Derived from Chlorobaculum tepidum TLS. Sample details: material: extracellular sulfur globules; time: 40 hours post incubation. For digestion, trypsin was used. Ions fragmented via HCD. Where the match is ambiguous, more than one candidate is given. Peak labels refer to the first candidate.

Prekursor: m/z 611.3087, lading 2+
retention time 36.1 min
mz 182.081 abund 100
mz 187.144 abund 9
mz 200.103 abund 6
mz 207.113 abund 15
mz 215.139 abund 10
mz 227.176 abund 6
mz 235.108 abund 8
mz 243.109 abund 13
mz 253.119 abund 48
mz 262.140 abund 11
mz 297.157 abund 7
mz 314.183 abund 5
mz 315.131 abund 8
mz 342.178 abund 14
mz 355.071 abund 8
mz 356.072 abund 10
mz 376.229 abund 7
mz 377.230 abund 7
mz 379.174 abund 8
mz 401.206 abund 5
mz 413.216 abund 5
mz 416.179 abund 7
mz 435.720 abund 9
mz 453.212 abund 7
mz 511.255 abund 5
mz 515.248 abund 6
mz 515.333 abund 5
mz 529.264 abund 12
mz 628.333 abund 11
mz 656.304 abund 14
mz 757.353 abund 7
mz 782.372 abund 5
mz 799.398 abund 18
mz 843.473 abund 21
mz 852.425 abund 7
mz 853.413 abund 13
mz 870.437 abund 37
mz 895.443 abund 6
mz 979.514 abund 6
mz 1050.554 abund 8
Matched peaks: 182.081 is y1; 253.119 is y2; 215.139 is b2; 401.206 is b4; 529.264 is b5; 628.333 is b6; 799.398 is b8; 870.437 is b9; 235.108 is y2-H2O; 511.255 is b5-H2O; 782.372 is b8-NH3; 852.425 is b9-H2O; 853.413 is b9-NH3; 187.144 is a2; 200.103 is internal AQ; 243.109 is internal GNA; 315.131 is internal DAQ; 342.178 is internal VGNA; 416.179 is internal TDAQ
First choice: LTDAQVGNAVAY
Match probability: 0.99
Mods: none
Elemental formula: C53H84N14O19
Calculated monoisotopic mass: 1220.6037 Da
Bond coverage: 8 of 11
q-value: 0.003
Organism: Chlorobaculum tepidum
Peptide ends: one end was not made by the enzyme
Order not shown by the fragments: L1-T2, D3-A4, G7-N8